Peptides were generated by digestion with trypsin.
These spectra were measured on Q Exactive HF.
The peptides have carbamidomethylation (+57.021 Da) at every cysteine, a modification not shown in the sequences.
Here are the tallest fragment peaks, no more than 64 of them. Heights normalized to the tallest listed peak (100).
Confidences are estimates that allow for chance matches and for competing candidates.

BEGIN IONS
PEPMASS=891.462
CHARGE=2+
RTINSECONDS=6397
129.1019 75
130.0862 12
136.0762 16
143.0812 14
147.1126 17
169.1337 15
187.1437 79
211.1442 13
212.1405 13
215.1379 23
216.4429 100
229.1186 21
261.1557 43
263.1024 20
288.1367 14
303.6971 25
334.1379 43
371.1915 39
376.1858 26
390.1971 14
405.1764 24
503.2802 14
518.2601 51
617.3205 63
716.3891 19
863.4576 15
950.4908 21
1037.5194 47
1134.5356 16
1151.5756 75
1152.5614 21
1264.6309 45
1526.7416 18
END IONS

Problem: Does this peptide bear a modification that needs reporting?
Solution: None to report.

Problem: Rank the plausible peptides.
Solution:
1. AAIDFLNSSFVNLENK: 90%

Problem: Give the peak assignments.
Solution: y1 +K = 147.11, y2 +N = 261.16, y3 +E = 390.20, y4 +L = 503.28, y5 +N = 617.32, y6 +V = 716.39, y7 +F = 863.46, y8 +S = 950.49, y9 +S = 1037.52, y10 +N = 1151.58, y13 +DFL = 1526.74, b2 +AA = 143.08, b4 +ID = 371.19, b5 +F = 518.26, y1-18 = 129.10, y1-17 = 130.09, y10-17 = 1134.54, internal ID = 229.12, internal DF = 263.10, internal IDF = 376.19

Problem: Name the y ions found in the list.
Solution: y1, y2, y3, y4, y5, y6, y7, y8, y9, y10 and y13.

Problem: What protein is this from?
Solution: Glucose-6-phosphate isomerase (pgi, Q9X670), residues 91 to 106.

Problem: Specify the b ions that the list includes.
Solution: b2, b4 and b5.

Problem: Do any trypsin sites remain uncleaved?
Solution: The peptide contains none.